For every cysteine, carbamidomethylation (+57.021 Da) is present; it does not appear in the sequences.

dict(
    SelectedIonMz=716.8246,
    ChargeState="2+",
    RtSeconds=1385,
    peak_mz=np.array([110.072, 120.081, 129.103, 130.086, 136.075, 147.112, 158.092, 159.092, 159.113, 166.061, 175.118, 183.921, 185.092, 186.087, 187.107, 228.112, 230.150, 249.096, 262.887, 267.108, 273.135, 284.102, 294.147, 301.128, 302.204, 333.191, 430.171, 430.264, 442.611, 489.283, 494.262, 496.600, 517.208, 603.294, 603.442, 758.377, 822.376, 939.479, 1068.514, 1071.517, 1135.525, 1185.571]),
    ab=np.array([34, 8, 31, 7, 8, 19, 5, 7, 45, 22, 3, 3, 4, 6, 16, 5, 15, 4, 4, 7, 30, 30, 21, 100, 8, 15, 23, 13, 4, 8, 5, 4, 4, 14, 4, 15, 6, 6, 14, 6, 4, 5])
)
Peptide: YHESSTSFSLM[Oxidation]K
ID confidence: confident, 99%
Runners-up: none close
Modifications: oxidation on M11
Molecular formula: C62H93N15O22S
Theoretical neutral mass: 1431.6340 Da
Mass error: +0.4 ppm
Explained intensity: 59%
Protein match: NAD-dependent epimerase/dehydratase domain-containing protein (PTTT1_LOCUS32753, A0A8J9S9Z5)
Order not shown by the fragments: Y1-H2, S5-F8, S9-L10
Labelled peaks:
147.11,y1
294.15,y2
494.26,y4
301.13,b2
430.17,b3
517.21,b4
129.10,y1-H2O
130.09,y1-NH3
230.15,y2-CH4SO
430.26,y4-CH4SO
939.48,y9-CH4SO
1068.51,y10-CH4SO
273.14,a2
249.10,internal HE-H2O
267.11,internal HE
110.07,immonium H
120.08,immonium F
136.08,immonium Y

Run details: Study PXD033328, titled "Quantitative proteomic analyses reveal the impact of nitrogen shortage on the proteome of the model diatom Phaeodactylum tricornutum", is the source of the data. This one is from Phaeodactylum tricornutum. Sample details: strain: Pt1 CCMP2561; material: cells; time: 7 days. The digestion used trypsin. Peptides were fragmented with HCD and the spectra were recorded on Q Exactive HF.